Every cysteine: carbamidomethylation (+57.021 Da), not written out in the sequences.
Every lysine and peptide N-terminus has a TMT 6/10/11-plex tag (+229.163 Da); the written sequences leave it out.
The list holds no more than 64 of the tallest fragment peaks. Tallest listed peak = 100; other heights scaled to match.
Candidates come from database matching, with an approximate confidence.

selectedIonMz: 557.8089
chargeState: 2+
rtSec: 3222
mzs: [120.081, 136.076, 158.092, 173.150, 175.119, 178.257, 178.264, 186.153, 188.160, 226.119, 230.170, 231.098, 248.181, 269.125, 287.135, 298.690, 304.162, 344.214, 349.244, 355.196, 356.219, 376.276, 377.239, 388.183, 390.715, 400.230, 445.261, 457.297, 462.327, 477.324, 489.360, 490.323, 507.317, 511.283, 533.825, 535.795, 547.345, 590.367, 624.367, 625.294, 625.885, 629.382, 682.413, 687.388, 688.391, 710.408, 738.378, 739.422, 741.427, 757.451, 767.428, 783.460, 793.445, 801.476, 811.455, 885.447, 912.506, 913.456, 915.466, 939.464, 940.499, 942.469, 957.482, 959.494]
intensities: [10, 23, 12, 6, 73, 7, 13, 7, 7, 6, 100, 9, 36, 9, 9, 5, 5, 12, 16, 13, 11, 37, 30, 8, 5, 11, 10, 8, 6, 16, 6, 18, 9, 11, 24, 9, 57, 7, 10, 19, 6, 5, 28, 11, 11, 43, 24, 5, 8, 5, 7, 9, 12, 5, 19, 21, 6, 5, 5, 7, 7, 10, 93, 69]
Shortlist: {"FLGYTER": "99%"}
Mods: only the fixed ones
Formula: C49[13C]4H80N11[15N]O14
Theoretical neutral mass: 1113.6021 Da
Neutral mass: 1113.603 Da
Order taken from the database: none
Peak identities:
120.081	imm(F)
136.076	imm(Y)
158.092	y1-NH3
175.119	y1
230.170	intact tag
287.135	y2-NH3
304.162	y2
349.244	a1
377.239	b1
388.183	y3-NH3
462.327	a2
490.323	b2
547.345	b3
625.294	y5
682.413	a4
710.408	b4
738.378	y6
783.460	a5
793.445	b5-H2O
811.455	b5
912.506	a6
940.499	b6

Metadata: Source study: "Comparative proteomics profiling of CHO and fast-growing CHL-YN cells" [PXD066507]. This sample is of Cricetulus griseus origin. Conditions of this sample: tmt channels: CHO-K1-IgG cells, CHL-YN-IgG cells, lung tissue (triplicates); fraction: 12. The digest was prepared with trypsin. Acquired on Orbitrap Fusion Lumos with HCD.